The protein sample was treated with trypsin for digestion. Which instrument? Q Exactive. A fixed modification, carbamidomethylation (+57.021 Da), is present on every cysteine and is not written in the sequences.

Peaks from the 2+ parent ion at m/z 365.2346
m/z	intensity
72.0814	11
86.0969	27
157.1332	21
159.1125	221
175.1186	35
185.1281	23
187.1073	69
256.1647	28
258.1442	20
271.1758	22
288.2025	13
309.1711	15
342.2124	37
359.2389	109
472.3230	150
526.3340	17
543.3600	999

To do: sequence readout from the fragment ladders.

With a charge of 2+, the precursor at m/z 365.2346 amounts to 728.455 Da as a neutral molecule.

y series, reading in from the C-terminus, initial value water plus a proton (19.018):
y1 175.1186: +156.1008 = R
y2 288.2025: +113.0839 = L/I
y3 359.2389: +71.0364 = A
y4 472.3230: +113.0841 = L/I
y5 543.3600: +71.0370 = A
The gap from the last y ion to the whole peptide (MH+) is 186.10, which corresponds to perhaps S + V (order unknown)

Reading the b ions from the N-terminus, with a proton (1.007) as the start:
b2 187.1073: +186.1000 = perhaps S + V (order unknown)
b3 258.1442: +71.0369 = A

Reading, N- to C-terminus: <186.1000>ALALR (unresolved stretches are given as masses). Read L as L or I.

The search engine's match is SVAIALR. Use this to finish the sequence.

186.1000 = SV (calculated 186.100)
Peptide mass: 728.454 Da (calculated).

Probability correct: 0.99
Annotated peaks: 175.1186: y1 +R, 288.2025: y2 +L, 359.2389: y3 +A, 472.3230: y4 +I, 543.3600: y5 +A, 187.1073: b2 +SV, 258.1442: b3 +A, 271.1758: y2-NH3, 342.2124: y3-NH3, 526.3340: y5-NH3, 159.1125: a2, 157.1332: int. AI-CO, 185.1281: int. AI, 256.1647: int. AIA, 72.0814: imm. V, 86.0969: imm. L/I